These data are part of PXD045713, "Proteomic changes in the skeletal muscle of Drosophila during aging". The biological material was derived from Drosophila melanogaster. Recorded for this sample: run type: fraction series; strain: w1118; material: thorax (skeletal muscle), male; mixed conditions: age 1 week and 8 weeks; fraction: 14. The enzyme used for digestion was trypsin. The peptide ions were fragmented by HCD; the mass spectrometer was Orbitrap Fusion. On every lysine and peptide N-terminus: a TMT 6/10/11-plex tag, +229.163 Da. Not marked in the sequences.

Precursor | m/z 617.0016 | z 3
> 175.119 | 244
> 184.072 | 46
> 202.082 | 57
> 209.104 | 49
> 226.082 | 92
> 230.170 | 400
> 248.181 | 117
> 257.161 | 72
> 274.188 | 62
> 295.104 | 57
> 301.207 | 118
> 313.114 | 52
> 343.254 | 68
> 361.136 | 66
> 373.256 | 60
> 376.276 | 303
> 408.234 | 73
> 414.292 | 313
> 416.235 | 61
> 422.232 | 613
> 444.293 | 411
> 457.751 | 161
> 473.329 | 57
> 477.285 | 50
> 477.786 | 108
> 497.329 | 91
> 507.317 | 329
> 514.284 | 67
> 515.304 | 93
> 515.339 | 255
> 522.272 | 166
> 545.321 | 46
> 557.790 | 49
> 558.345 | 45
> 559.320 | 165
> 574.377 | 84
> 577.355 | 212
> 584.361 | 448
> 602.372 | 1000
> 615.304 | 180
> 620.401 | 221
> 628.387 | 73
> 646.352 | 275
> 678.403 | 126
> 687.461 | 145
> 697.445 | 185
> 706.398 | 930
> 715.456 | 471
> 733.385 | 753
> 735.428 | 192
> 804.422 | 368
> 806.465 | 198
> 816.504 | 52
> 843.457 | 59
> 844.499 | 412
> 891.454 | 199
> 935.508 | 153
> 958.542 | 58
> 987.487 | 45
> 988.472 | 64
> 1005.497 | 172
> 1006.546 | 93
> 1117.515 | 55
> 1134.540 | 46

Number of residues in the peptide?
Residue count: 16.

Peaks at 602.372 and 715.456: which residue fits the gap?
The two peaks differ by 113.084; this matches leucine or isoleucine (L/I), residue mass 113.084.

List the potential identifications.
ALTSIENSASSDAVVR
Match probability: 0.99

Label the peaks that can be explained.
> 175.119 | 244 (y1)
> 184.072 | 46 (int NS-H2O)
> 202.082 | 57 (int NS)
> 209.104 | 49 (unassigned)
> 226.082 | 92 (unassigned)
> 230.170 | 400 (tag ion)
> 248.181 | 117 (unassigned)
> 257.161 | 72 (y2-NH3)
> 274.188 | 62 (y2)
> 295.104 | 57 (unassigned)
> 301.207 | 118 (b1)
> 313.114 | 52 (unassigned)
> 343.254 | 68 (unassigned)
> 361.136 | 66 (int ASSD)
> 373.256 | 60 (y3)
> 376.276 | 303 (unassigned)
> 408.234 | 73 (unassigned)
> 414.292 | 313 (b2)
> 416.235 | 61 (unassigned)
> 422.232 | 613 (unassigned)
> 444.293 | 411 (y4)
> 457.751 | 161 (unassigned)
> 473.329 | 57 (unassigned)
> 477.285 | 50 (unassigned)
> 477.786 | 108 (unassigned)
> 497.329 | 91 (b3-H2O)
> 507.317 | 329 (unassigned)
> 514.284 | 67 (unassigned)
> 515.304 | 93 (unassigned)
> 515.339 | 255 (b3)
> 522.272 | 166 (unassigned)
> 545.321 | 46 (unassigned)
> 557.790 | 49 (unassigned)
> 558.345 | 45 (unassigned)
> 559.320 | 165 (y5)
> 574.377 | 84 (a4)
> 577.355 | 212 (unassigned)
> 584.361 | 448 (b4-H2O)
> 602.372 | 1000 (b4)
> 615.304 | 180 (y12-H2O++)
> 620.401 | 221 (unassigned)
> 628.387 | 73 (unassigned)
> 646.352 | 275 (y6)
> 678.403 | 126 (unassigned)
> 687.461 | 145 (a5)
> 697.445 | 185 (b5-H2O)
> 706.398 | 930 (unassigned)
> 715.456 | 471 (b5)
> 733.385 | 753 (y7)
> 735.428 | 192 (unassigned)
> 804.422 | 368 (y8)
> 806.465 | 198 (unassigned)
> 816.504 | 52 (a6)
> 843.457 | 59 (unassigned)
> 844.499 | 412 (b6)
> 891.454 | 199 (y9)
> 935.508 | 153 (unassigned)
> 958.542 | 58 (b7)
> 987.487 | 45 (y10-H2O)
> 988.472 | 64 (y10-NH3)
> 1005.497 | 172 (y10)
> 1006.546 | 93 (unassigned)
> 1117.515 | 55 (y11-NH3)
> 1134.540 | 46 (y11)

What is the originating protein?
Uncharacterized protein, isoform A (Dmel\CG9018, Q9W039), residues 231 to 246; it is shared, with other genes numbering 1.

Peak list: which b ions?
b1, b2, b3, b4, b5, b6 and b7.

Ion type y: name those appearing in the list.
y1, y2, y3, y4, y5, y6, y7, y8, y9, y10 and y11.

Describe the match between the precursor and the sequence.
We calculate m/z 617.0003, so the error is +2.1 ppm.